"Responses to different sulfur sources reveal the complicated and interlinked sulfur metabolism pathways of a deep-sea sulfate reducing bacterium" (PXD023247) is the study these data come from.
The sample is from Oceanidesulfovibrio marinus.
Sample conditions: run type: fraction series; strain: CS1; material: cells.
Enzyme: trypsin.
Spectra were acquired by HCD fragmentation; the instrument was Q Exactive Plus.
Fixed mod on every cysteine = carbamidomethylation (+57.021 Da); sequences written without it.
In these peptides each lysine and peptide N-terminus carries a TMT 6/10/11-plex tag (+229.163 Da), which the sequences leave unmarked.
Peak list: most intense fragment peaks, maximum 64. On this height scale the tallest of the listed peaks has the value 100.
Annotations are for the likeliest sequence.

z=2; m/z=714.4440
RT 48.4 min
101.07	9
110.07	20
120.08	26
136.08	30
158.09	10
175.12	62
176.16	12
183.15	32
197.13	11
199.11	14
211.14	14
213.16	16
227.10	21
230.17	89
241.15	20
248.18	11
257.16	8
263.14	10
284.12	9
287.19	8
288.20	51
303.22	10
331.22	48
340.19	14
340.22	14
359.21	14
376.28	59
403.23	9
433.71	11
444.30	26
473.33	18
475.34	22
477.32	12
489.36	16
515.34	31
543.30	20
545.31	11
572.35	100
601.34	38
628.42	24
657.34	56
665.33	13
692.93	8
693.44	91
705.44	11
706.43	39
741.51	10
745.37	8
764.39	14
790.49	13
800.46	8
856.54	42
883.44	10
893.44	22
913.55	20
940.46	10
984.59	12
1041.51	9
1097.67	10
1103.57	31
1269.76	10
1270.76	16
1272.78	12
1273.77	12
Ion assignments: 175.12 -> y1 +R | 572.35 -> y5 | 800.46 -> y7 +ID | 984.59 -> y9 +AI | 1097.67 -> y10 +L | 331.22 -> b1 +T | 444.30 -> b2 +L | 515.34 -> b3 +A | 628.42 -> b4 +I | 741.51 -> b5 +I | 856.54 -> b6 +D | 913.55 -> b7 +G | 158.09 -> y1-NH3 | 257.16 -> y2-NH3 | 303.22 -> a1 | 705.44 -> p-H2O²⁺ | 101.07 -> immonium Q | 230.17 -> tag ion
Hits: {"TLAIIDGLQVR": "very strong, 99%"}
PTMs: only the fixed ones; Formula: C61[13C]4H115N16[15N]O18; Monoisotopic mass: 1426.8711 Da; Error: +1.7 ppm; Backbone bonds with an ion: 8 of 10; Observed mass: 1426.873 Da